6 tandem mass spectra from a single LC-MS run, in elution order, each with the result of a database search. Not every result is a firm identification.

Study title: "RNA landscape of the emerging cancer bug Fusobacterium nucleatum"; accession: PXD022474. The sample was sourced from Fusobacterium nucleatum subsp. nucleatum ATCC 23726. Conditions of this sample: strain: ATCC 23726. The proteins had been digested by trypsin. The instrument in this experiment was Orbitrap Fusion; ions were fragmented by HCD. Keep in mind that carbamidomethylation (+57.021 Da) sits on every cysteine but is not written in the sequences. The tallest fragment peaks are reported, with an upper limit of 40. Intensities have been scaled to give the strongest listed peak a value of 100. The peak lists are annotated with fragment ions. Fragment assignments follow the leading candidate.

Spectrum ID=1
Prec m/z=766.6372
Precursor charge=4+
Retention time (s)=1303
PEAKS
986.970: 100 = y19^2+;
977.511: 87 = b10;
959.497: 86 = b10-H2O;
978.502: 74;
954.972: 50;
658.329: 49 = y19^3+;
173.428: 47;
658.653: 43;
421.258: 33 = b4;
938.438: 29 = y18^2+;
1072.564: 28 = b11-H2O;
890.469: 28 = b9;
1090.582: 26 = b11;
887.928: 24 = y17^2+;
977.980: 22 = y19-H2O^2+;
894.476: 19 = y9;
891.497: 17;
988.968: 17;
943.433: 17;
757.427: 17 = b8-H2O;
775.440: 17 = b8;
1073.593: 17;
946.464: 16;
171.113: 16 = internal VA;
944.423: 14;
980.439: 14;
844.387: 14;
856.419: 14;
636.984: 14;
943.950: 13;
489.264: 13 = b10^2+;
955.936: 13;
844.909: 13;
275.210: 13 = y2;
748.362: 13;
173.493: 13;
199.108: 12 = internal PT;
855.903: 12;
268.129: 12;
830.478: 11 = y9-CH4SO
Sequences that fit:
#1 VLAHPASVDSIPTSANQEDHVSM[+15.9949]GSVAAKK isolated at M+1, high

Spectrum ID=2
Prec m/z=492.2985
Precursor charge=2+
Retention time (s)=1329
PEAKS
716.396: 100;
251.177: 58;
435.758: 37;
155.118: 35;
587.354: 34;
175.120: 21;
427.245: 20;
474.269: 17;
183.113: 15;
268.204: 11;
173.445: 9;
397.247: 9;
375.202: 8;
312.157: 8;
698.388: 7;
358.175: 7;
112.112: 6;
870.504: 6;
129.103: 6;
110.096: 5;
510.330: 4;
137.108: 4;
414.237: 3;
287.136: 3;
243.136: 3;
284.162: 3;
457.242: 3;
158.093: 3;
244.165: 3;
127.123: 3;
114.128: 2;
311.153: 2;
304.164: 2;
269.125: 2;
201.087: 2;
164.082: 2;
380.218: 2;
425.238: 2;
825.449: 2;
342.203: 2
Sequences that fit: none found

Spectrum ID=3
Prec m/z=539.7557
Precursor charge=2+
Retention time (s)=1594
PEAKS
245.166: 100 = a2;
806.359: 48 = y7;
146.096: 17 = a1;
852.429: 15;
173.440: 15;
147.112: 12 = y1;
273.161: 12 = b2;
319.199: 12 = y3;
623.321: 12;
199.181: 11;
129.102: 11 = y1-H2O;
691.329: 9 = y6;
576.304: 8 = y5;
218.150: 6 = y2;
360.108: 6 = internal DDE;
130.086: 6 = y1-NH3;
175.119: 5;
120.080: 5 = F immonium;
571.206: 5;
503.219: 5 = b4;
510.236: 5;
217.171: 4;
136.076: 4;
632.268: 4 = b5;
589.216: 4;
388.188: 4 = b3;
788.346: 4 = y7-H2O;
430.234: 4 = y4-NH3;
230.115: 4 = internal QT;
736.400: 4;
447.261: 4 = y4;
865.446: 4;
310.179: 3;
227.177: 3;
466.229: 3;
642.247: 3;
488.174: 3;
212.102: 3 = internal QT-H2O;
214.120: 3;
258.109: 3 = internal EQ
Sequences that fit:
#1 [+26.0157]-FVDDEQTAK, moderate

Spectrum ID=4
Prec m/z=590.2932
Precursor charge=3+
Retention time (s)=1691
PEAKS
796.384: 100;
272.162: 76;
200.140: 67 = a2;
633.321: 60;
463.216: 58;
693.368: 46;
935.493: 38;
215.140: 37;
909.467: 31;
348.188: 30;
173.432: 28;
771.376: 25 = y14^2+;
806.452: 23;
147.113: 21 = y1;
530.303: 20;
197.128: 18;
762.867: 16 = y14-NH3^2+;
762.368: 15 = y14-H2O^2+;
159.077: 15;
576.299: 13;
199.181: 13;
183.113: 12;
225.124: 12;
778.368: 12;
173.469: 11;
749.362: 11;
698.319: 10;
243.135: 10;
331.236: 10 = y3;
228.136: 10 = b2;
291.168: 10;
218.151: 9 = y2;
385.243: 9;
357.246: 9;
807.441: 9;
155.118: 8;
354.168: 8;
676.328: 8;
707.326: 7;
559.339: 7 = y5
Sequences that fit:
#1 NIGTSLVEDDKLDLAK, carrying a calcium ion in place of two protons (+37.947 Da) at an undetermined site, low

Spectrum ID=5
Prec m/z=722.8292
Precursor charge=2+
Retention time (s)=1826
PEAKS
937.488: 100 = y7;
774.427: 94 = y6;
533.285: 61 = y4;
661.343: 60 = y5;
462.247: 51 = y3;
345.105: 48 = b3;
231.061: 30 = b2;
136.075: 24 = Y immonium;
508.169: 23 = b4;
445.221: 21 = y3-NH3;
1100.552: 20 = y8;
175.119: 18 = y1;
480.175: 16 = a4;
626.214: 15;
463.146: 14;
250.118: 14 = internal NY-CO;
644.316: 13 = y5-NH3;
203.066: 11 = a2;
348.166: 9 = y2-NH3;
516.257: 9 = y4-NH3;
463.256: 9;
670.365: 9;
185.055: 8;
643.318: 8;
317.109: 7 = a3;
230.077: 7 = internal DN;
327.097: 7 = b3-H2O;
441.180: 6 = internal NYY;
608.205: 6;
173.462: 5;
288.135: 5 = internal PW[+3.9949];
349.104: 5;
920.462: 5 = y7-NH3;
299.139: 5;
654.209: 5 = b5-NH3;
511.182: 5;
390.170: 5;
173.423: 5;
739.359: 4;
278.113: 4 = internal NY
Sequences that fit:
#1 DDNYYLQAPW[+3.9949]R, high

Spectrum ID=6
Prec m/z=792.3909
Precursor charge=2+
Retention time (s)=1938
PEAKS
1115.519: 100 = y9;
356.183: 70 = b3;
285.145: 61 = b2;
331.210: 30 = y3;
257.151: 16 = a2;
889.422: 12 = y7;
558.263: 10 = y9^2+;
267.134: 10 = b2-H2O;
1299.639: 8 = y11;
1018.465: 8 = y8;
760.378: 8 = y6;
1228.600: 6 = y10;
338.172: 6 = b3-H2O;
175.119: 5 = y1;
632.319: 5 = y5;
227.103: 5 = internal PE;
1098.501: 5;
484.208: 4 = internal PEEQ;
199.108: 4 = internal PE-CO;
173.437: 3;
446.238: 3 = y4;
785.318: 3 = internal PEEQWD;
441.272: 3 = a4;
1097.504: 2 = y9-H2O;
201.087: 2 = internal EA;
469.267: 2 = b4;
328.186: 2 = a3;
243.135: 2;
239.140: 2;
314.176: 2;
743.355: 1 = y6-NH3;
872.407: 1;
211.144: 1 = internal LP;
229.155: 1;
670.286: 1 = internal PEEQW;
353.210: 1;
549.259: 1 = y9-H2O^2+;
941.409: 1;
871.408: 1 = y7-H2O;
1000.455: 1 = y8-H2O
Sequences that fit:
#1 [+42.0106]-LEALPEEQWDGVR, moderate